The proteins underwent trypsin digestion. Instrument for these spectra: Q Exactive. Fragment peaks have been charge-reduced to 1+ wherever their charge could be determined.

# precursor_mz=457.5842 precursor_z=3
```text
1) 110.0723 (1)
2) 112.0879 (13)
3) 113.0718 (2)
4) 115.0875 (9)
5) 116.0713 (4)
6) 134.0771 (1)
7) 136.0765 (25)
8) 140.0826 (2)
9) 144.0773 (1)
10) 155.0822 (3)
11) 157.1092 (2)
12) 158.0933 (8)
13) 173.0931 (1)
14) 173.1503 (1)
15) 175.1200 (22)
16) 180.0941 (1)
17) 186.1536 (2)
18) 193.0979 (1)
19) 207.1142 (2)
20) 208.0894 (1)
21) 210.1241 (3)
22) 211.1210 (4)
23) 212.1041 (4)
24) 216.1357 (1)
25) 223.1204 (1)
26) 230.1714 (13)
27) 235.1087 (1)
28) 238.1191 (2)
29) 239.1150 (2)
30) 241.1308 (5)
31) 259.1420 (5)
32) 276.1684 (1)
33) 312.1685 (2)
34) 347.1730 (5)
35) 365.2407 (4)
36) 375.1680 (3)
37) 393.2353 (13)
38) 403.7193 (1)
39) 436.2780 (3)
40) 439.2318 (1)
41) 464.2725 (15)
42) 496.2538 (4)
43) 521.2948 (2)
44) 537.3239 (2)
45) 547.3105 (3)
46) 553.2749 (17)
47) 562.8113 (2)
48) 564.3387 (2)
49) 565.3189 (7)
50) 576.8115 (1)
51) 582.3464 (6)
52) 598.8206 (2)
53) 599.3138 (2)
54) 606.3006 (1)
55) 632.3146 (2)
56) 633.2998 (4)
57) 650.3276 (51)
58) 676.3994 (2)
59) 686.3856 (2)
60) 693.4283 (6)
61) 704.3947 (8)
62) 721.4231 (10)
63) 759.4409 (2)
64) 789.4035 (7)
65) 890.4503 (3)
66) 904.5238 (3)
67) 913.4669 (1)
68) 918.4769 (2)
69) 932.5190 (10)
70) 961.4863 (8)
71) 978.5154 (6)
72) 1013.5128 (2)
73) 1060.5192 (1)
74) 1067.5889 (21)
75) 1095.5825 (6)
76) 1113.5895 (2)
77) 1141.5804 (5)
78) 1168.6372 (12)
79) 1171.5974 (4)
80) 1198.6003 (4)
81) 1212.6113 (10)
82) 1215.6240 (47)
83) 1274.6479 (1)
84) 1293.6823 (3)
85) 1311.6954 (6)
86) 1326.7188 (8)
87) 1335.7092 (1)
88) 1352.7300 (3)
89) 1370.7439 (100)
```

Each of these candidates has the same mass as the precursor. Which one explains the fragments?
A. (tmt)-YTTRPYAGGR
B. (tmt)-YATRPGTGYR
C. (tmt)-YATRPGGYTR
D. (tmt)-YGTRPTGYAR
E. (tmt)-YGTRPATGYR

Result: C, (tmt)-YATRPGGYTR.

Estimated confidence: 99%
Peak annotations: {"y1": 175.1200, "y2": 276.1684, "y3": 439.2318, "y4": 496.2538, "y5": 553.2749, "y6": 650.3276, "y7^2+": 403.7193, "y9": 978.5154, "b1": 393.2353, "b2": 464.2725, "b3": 565.3189, "b4": 721.4231, "b7": 932.5190, "b8": 1095.5825, "b9^2+": 598.8206, "y1-H2O": 157.1092, "y1-NH3": 158.0933, "y2-NH3": 259.1420, "y6-H2O": 632.3146, "y6-NH3": 633.2998, "y7-NH3": 789.4035, "y8-NH3": 890.4503, "y9-NH3": 961.4863, "b3-H2O": 547.3105, "b4-NH3": 704.3947, "a1": 365.2407, "a2": 436.2780, "a3": 537.3239, "a4": 693.4283, "a7": 904.5238, "a8": 1067.5889, "parent": 1370.7439, "internal PG": 155.0822, "internal AT": 173.0931, "internal PGG": 212.1041, "internal PGGY": 375.1680, "imm. R-NH3": 112.0879, "imm. Y": 136.0765, "whole tag": 230.1714}